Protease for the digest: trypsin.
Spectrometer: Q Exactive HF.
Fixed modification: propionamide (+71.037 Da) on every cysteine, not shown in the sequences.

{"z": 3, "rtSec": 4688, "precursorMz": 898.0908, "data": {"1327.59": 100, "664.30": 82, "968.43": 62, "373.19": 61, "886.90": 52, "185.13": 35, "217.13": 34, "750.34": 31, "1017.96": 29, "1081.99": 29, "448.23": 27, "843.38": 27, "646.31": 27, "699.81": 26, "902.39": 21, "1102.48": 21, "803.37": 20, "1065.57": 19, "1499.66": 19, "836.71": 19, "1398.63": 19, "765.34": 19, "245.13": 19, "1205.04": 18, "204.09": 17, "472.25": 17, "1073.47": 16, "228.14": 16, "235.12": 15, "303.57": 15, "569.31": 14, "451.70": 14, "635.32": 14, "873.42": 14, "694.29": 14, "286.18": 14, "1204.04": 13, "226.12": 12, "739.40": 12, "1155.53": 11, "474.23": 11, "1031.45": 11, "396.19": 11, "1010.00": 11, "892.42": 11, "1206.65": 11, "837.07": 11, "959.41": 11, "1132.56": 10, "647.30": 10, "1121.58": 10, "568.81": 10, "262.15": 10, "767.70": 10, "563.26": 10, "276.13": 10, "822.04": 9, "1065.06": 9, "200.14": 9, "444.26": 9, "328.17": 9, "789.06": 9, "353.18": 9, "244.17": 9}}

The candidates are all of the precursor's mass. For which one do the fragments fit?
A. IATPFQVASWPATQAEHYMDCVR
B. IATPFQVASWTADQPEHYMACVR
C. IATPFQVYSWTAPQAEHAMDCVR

C - IATPFQVYSWTAPQAEHAMDCVR. How many b and y ions match? 10 for A, 8 for B and 23 for C.

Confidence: 99%
Fragment ions:
| m/z | ion |
|---|---|
| 1327.59 | y11 |
| 664.30 | y11++ |
| 968.43 | y16++ |
| 373.19 | internal PFQ |
| 886.90 | y15++ |
| 185.13 | b2 |
| 217.13 | internal PF-CO |
| 750.34 | y13++ |
| 1017.96 | y17++ |
| 1081.99 | y18++ |
| 448.23 | y3 |
| 843.38 | y14++ |
| 699.81 | y12++ |
| 902.39 | y7 |
| 1102.48 | y9 |
| 1499.66 | y13 |
| 836.71 | y21+++ |
| 1398.63 | y12 |
| 765.34 | y6 |
| 245.13 | internal PF |
| 472.25 | internal PFQV |
| 1073.47 | y18-NH3++ |
| 228.14 | internal QV |
| 451.70 | y7++ |
| 635.32 | internal PFQVY |
| 694.29 | y5 |
| 286.18 | b3 |
| 1204.04 | y20++ |
| 226.12 | internal PQ |
| 739.40 | b7-H2O |
| 1155.53 | y19++ |
| 474.23 | internal TPFQ |
| 1031.45 | y8 |
| 892.42 | precursor-NH3+++ |
| 959.41 | y16-H2O++ |
| 563.26 | y4 |
| 276.13 | internal FQ |
| 200.14 | internal QV-CO |